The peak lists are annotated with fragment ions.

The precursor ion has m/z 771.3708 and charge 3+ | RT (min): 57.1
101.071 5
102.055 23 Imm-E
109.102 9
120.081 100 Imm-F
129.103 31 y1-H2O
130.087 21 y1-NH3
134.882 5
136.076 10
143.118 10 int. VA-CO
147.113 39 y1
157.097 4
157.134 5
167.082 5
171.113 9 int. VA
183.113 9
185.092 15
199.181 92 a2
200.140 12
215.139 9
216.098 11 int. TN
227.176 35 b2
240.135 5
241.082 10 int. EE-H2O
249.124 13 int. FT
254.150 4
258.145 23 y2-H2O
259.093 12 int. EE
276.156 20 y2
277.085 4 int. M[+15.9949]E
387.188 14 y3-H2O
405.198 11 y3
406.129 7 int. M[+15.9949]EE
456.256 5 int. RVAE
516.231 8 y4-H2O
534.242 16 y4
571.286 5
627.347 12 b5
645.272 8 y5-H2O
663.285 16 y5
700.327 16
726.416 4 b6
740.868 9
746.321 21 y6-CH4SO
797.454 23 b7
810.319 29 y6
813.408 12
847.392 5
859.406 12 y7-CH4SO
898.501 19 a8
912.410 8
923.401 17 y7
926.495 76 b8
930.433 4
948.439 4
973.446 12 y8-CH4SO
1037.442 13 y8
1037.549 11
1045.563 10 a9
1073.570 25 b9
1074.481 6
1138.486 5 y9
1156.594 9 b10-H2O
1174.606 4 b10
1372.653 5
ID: LLEDRVAEFTTNLM[+15.9949]EEEEK - confident, 99%
PTMs: oxidation on M14
Monoisotopic mass: 2311.0890 Da
Mass error: +0.7 ppm
Backbone bonds with an ion: 15 of 18
Source protein: Myosin-9 (Myh9, Q8VDD5)
Location: 996-1014
Taxon: Mus musculus
Observed mass: 2311.091 Da

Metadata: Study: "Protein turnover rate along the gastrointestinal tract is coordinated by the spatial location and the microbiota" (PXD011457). The sample material stems from Mus musculus. Sample details: treatment: germ-free. The digestion used trypsin. The fragmentation method was HCD.